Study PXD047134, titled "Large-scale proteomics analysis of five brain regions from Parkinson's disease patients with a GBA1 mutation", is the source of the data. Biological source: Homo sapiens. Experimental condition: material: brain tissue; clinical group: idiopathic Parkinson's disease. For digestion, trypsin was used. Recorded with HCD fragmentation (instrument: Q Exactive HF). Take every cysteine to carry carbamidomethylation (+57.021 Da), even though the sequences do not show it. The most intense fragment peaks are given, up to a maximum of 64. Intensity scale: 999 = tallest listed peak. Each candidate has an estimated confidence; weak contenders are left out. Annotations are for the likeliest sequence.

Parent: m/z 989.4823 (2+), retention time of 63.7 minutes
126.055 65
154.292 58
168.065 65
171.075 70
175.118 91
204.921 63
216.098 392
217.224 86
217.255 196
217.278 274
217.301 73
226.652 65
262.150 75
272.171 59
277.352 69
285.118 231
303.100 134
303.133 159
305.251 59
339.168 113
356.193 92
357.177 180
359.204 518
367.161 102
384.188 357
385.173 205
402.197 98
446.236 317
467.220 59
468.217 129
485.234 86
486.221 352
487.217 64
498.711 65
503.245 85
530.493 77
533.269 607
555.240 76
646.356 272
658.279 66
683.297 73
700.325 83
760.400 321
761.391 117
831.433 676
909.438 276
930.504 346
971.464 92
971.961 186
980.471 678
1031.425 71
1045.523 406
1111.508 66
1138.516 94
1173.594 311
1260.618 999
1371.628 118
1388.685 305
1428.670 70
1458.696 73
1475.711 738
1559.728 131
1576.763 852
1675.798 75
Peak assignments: 1260.618: y12, 1576.763: y15, 1475.711: y14, 980.471: prec-18^2, 831.433: y8, 533.269: y5, 359.204: y3, 1045.523: y10, 216.098: b2, 384.188: b4-18, 486.221: b5-17, 930.504: y9, 760.400: y7, 446.236: y4, 1173.594: y11, 1388.685: y13, 646.356: y6, 285.118: b3-18, 385.173: b4-17, 303.133: b3, 1559.728: y15-17, 1371.628: y13-17, 402.197: b4, 175.118: y1, 485.234: b5-18, 503.245: b5, 700.325: b7-18, 1675.798: y16, 262.150: y2, 1458.696: y14-17, 1031.425: b10-17, 1428.670: b14-17
First choice: QSSVTSQSQDVANLSSPSR
Confidence: secure
Competing matches: none
Mods: none | Calculated monoisotopic mass: 1976.9399 Da | Precursor error: +5.1 ppm | Bonds covered: 17 of 18 | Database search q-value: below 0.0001